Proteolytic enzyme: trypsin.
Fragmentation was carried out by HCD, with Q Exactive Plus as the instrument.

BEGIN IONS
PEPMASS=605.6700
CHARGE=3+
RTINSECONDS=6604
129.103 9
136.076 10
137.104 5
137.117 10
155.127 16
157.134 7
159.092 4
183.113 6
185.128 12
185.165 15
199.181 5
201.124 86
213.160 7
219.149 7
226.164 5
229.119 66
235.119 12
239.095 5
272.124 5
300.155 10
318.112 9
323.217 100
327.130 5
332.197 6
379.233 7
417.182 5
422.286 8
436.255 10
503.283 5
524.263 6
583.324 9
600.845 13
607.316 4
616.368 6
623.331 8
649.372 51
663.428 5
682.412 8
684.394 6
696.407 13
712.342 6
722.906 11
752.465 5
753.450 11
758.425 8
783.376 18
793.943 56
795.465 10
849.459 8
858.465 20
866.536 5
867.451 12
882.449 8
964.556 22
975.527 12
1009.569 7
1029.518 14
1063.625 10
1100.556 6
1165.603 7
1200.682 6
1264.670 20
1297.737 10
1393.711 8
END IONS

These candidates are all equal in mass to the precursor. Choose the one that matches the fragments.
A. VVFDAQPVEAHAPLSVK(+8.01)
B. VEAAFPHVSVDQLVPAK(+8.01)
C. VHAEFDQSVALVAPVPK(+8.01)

Which one? B, VEAAFPHVSVDQLVPAK(+8.01). Matched fragment ions of the b and y series: 2 for A, 18 for B and 3 for C.

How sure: firm, 99%
Fragment matches: {"y(1)-H2O": 137.117, "y(1)": 155.127, "LV-CO internal": 185.165, "a(2)": 201.124, "LV internal": 213.160, "y(2)": 226.164, "b(2)": 229.119, "PH internal": 235.119, "EAA internal": 272.124, "b(3)": 300.155, "y(3)": 323.217, "y(4)": 422.286, "y(11)++": 600.845, "y(12)++": 649.372, "y(6)": 663.428, "y(13)++": 722.906, "y(14)++": 758.425, "y(15)++": 793.943, "y(16)-H2O++": 849.459, "y(16)++": 858.465, "y(9)": 964.556, "y(10)": 1063.625, "y(11)": 1200.682, "y(12)": 1297.737, "b(13)": 1393.711}